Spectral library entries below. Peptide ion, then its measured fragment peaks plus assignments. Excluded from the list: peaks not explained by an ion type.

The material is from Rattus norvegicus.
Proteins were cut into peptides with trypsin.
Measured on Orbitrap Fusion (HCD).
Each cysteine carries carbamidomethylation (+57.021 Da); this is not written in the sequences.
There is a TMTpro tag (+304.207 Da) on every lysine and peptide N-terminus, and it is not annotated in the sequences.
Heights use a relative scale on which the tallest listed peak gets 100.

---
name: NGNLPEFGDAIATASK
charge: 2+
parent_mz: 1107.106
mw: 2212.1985
data:
  120.081: 2  # Imm-F
  199.108: 3  # int. PE-28
  227.102: 4  # int. PE
  305.214: 26  # tag ion
  320.124: 3  # int. FGD
  374.171: 3  # int. PEF
  391.262: 3  # a1
  419.257: 27  # b1
  451.320: 36  # y1
  476.278: 10  # b2
  538.351: 36  # y2
  546.219: 14  # int. PEFGD
  562.326: 16  # a3
  590.321: 100  # b3
  609.388: 23  # y3
  617.256: 10  # int. PEFGDA
  675.410: 50  # a4
  686.379: 4  # b4-17
  703.405: 96  # b4
  710.437: 27  # y4
  763.465: 6  # y5-18
  781.473: 39  # y5
  894.557: 9  # y6
  912.477: 3  # b6-17
  929.501: 21  # b6
  965.593: 21  # y7
  1048.575: 5  # a7
  1076.570: 8  # b7
  1098.593: 9  # precursor-17^2
  1133.593: 4  # b8
  1137.641: 9  # y9
  1248.617: 11  # b9
  1284.712: 4  # y10
  1302.635: 3  # b10-17
  1319.654: 10  # b10
  1432.736: 6  # b11
  1503.774: 5  # b12
  1510.807: 21  # y12
ID confidence: 0.99

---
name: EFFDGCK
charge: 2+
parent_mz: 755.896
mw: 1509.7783
data:
  120.081: 5  # Imm-F
  305.215: 82  # tag ion
  406.262: 26  # a1
  434.257: 98  # b1
  451.320: 68  # y1
  553.331: 13  # a2
  581.326: 38  # b2
  611.350: 11  # y2
  668.372: 100  # y3
  700.399: 10  # a3
  728.394: 17  # b3
  783.399: 21  # y4
  843.421: 73  # b4
  900.443: 7  # b5
  930.468: 13  # y5
  1032.480: 6  # a6
  1060.471: 11  # b6
  1077.535: 21  # y6
ID confidence: 0.99

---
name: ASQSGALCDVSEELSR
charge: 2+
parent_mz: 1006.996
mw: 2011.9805
data:
  157.108: 6  # y1-18
  158.092: 8  # y1-17
  175.119: 38  # y1
  216.098: 6  # int. SQ
  217.082: 7  # int. SE
  245.125: 5  # y2-17
  262.151: 8  # y2
  276.064: 8  # int. CD
  305.214: 55  # tag ion
  346.124: 8  # int. SEE
  348.256: 32  # a1
  375.235: 26  # y3
  376.251: 66  # b1
  389.149: 9  # int. LCD
  435.289: 5  # a2
  463.284: 24  # b2
  504.277: 33  # y4
  563.347: 8  # a3
  573.331: 7  # b3-18
  591.341: 21  # b3
  633.319: 6  # y5
  650.378: 6  # a4
  678.374: 17  # b4
  720.351: 20  # y6
  735.395: 13  # b5
  778.436: 8  # a6
  806.433: 42  # b6
  819.420: 100  # y7
  919.517: 19  # b7
  934.448: 12  # y8
  997.991: 11  # precursor-18^2
  998.490: 15  # precursor-17^2
  1079.544: 6  # b8
  1094.478: 14  # y9
  1194.572: 20  # b9
  1207.563: 11  # y10
  1278.602: 6  # y11
  1293.645: 5  # b10
  1335.624: 19  # y12
  1422.652: 20  # y13
  1533.687: 4  # y14-17
  1637.743: 23  # y15
ID confidence: 0.99